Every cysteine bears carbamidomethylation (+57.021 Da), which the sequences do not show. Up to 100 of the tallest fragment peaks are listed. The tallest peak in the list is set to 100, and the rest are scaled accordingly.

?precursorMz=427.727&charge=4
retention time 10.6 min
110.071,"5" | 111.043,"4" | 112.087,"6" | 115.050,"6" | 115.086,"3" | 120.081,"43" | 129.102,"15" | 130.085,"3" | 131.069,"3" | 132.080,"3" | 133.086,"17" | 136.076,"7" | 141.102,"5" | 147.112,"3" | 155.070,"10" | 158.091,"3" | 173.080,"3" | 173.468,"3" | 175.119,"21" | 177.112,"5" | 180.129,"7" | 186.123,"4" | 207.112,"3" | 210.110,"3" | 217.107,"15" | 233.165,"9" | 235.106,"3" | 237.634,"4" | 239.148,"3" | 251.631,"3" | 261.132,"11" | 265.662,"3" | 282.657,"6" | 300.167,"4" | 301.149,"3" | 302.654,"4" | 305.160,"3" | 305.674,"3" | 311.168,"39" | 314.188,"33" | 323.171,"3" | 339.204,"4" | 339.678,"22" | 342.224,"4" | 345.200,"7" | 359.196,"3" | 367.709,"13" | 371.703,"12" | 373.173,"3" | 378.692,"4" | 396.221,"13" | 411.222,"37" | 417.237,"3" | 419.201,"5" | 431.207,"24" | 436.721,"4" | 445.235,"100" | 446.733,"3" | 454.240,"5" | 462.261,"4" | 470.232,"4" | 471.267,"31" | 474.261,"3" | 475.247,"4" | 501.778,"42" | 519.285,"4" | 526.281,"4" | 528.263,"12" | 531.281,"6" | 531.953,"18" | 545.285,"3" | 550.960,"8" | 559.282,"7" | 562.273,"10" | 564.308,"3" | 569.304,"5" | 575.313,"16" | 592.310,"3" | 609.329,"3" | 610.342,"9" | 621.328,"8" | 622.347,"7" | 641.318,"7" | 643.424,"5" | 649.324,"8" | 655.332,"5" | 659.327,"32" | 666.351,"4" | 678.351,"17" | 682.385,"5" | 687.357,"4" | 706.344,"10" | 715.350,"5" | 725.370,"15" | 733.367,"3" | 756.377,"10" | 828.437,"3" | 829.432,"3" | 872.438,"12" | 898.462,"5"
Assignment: RK[GG]CFIFDRPAQR [0.99]
Modified residues: a diglycine remnant of ubiquitin on K2
Chemical formula: C74H118N26O19S
Intensity explained: 45%
Cleavages seen: 8 of 11
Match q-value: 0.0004
Protein: Guanylate-binding protein 2 (Gbp2, Q9Z0E6)
Position in protein: 231-242
Organism: Mus musculus
Measured neutral mass: 1706.879 Da
What each peak is:
112.09  Imm-R-NH3
120.08  Imm-F
158.09  y1-NH3+
175.12  y1+
305.67  y5-NH3++
314.19  y5++
371.70  y6++
419.20  int(FDR)
436.72  y7-NH3++
445.24  y7++
454.24  y4-NH3+
471.27  y4+
501.78  y8++
531.28  a3+
559.28  b3+
575.31  y9++
610.34  y5-NH3+
655.33  y10++
659.33  b9-NH3++
678.35  a4+
706.34  b4+
725.37  y6-NH3+
872.44  y7-NH3+

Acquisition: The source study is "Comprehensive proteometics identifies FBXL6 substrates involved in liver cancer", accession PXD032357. Sample organism: Mus musculus. Sample conditions: material: liver tissue; health: normal tissue. Digestion: trypsin. Instrument = Orbitrap Fusion; fragmentation = HCD.